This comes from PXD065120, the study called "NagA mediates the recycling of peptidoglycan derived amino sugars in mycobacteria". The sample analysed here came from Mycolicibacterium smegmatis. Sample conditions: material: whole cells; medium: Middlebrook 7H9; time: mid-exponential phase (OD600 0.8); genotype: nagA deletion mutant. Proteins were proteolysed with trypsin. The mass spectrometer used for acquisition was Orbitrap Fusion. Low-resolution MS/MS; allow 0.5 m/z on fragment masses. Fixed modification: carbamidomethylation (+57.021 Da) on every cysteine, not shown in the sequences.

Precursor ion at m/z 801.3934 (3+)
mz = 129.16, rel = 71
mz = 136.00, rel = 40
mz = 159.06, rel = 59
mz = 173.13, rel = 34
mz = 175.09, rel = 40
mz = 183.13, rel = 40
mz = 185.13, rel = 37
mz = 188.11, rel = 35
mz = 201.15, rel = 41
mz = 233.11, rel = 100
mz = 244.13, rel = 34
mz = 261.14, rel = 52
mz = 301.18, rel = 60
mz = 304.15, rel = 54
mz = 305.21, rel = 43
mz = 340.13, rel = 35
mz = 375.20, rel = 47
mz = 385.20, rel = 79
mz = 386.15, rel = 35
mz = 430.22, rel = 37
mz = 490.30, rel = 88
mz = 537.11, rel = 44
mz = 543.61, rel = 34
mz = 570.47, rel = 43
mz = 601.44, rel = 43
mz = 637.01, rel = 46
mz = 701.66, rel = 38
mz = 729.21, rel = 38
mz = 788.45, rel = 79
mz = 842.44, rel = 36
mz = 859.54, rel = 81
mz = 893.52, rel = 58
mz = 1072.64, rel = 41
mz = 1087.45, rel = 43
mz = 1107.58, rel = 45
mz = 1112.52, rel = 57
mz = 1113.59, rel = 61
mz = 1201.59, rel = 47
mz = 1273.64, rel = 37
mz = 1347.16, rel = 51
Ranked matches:
#1 MEENLESIALAESWDNGKPIR (confidence 0.90)
Mods: none | Chemical formula: C103H164N28O36S | Calculated mass: 2401.1584 Da | Error: -0.0 ppm | Matched intensity: 33% | Order taken from the database: M1-E2, E3-L5, E6-I8, A9-L10, A11-E12, S13-N16, G17-K18, P19-I20
Peak annotations: {"159.06": "imm(W)", "175.09": "y1", "233.11": "a2", "261.14": "b2", "385.20": "y3", "570.47": "y5", "601.44": "y10++ or b11++", "637.01": "y11++", "729.21": "y13++", "893.52": "y16++", "1072.64": "y9", "1201.59": "y10 or b11"}